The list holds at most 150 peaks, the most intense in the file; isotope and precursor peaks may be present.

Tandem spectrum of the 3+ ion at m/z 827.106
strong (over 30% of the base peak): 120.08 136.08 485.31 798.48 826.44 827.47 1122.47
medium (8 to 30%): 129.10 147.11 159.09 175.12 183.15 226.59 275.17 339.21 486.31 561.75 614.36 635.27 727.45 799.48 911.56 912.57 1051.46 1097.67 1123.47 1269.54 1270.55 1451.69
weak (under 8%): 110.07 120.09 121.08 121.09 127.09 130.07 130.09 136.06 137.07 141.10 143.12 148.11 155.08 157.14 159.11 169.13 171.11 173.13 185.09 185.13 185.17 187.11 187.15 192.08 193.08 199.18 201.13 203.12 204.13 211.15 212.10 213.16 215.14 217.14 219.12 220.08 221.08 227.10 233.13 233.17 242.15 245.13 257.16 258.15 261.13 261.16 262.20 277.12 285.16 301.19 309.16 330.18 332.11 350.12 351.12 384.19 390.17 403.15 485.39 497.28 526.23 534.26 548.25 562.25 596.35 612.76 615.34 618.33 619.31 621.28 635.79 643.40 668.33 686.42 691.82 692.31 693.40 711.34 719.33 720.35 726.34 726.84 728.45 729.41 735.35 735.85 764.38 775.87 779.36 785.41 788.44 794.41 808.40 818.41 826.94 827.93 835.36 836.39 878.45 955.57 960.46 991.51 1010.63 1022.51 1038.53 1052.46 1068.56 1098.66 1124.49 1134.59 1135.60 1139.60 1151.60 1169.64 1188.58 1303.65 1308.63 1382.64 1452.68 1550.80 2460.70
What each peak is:
147.11,y1
275.17,y2
485.31,y4
614.36,y5
727.45,y6
798.48,y7
911.56,y8
1010.63,y9
1097.67,y10
835.36,b7
1051.46,b9
526.23,b9++
1122.47,b10
561.75,b10++
1269.54,b11
635.27,b11++
1382.64,b12
691.82,b12++
129.10,y1-H2O
130.09,y1-NH3
257.16,y2-H2O
258.15,y2-NH3
596.35,y5-H2O
726.34,b13-H2O++
775.87,b14-H2O++
157.14,int(LA-CO)
159.11,int(SV-CO)
173.13,int(LS-CO)
183.15,int(PI-CO)
185.13,int(LA)
185.17,int(VL-CO)
187.11,int(SV)
201.13,int(LS)
211.15,int(PI)
213.16,int(VL)
219.12,int(AF)
227.10,int(EP)
233.17,int(FL-CO)
242.15,int(IQ)
261.16,int(FL)
332.11,int(DTD)
339.21,int(PIQ)
120.08,F immonium
136.08,Y immonium
121.09,F immonium M+1
486.31,y4 M+1
726.84,b13-H2O++ M+1
728.45,y6 M+1
799.48,y7 M+1
912.57,y8 M+1
1052.46,b9 M+1
1123.47,b10 M+1
1270.55,b11 M+1
Suggested sequence: GDRYEVDTDAFLSVLALEPIQK, 0.99
Modifications: none
Molecular formula: C111H175N27O37
Share of listed intensity explained: 53%
Backbone bonds with an ion: 13 of 21
Precursor neutral mass: 2478.296 Da

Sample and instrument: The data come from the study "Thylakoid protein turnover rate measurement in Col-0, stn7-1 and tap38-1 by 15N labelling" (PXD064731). This sample is of Arabidopsis thaliana origin. The digesting enzyme was trypsin. Fragment spectra were generated by HCD and measured on Orbitrap Exploris 240.